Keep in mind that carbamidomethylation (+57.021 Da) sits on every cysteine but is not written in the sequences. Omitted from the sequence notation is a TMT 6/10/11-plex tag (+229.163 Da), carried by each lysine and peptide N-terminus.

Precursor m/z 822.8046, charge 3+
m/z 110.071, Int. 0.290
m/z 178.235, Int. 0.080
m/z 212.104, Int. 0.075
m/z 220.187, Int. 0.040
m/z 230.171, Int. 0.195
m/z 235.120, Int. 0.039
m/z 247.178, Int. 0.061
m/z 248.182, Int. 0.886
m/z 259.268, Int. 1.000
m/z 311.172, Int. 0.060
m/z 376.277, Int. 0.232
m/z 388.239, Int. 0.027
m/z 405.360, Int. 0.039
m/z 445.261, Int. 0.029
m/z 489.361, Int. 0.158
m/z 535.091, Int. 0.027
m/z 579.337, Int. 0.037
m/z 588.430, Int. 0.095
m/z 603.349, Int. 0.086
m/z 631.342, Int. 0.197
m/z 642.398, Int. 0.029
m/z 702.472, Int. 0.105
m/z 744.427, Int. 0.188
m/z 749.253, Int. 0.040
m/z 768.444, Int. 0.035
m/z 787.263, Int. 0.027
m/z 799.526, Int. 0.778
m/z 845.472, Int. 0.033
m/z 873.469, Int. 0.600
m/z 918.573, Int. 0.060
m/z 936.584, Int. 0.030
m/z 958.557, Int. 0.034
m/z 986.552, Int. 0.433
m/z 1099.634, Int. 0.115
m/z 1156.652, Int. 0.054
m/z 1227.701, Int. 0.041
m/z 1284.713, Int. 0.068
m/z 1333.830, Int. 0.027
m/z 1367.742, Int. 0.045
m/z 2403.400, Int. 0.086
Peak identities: 110.07 [Imm-H]; 212.10 [internal PN]; 230.17 [cleaved tag]; 235.12 [internal HP]; 311.17 [internal PNV]; 376.28 [y1]; 388.24 [b2]; 445.26 [b3]; 489.36 [y2]; 588.43 [y3]; 603.35 [a4]; 631.34 [b4]; 702.47 [y4]; 744.43 [b5]; 799.53 [y5]; 845.47 [a6]; 873.47 [b6]; 936.58 [y6]; 958.56 [a7]; 986.55 [b7]; 1099.63 [b8]; 1156.65 [b9]; 1227.70 [b10]; 1284.71 [b11]
Best hit: GTGWIEILGAGM[Oxidation]VHPNVLK
Certainty: 99%
Mods: oxidation on M12 | Elemental formula: C107[13C]8H186N26[15N]2O29S | Mass error: +2.0 ppm | Share of listed intensity explained: 61% | Backbone bonds with an ion: 16 of 18 | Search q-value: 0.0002 | Organism: Bacillus subtilis | Observed mass: 2465.392 Da

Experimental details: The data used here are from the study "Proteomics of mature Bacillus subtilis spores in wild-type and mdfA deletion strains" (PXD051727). Organism(s): Bacillus subtilis PY79. Recorded for this sample: strain: PY79; material: mature spores; extract: high pH reversed-phase peptide fraction; fraction: 8. Proteins were cut into peptides with trypsin. The measurements were made on Orbitrap Fusion.